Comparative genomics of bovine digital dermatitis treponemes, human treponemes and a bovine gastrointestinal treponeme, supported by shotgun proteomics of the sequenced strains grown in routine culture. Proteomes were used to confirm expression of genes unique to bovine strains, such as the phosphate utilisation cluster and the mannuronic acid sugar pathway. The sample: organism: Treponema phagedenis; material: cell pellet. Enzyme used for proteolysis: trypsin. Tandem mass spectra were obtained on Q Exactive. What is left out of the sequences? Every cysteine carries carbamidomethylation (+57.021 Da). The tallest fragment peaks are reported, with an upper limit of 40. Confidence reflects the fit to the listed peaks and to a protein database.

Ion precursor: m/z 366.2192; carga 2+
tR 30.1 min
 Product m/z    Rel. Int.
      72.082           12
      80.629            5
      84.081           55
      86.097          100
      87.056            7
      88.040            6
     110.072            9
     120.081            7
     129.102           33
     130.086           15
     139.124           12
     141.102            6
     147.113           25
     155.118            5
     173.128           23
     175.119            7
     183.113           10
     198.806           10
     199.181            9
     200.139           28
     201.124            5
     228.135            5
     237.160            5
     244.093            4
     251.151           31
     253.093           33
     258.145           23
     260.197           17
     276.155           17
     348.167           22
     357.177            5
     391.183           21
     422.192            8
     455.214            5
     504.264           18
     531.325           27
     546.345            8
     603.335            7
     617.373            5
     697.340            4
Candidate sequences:
#1 TVAALEK | 0.50
#2 TVGDVLK | 0.10
Different peptides fit this precursor.
Precursor neutral mass: 730.424 Da
Ions assigned (top candidate):
  147.113 y1
  276.155 y2
  201.124 b2
  129.102 y1-H2O
  130.086 y1-NH3
  258.145 y2-H2O
  183.113 b2-H2O
  173.128 a2
  72.082 V immonium
  84.081 K-NH3 immonium
  86.097 L/I immonium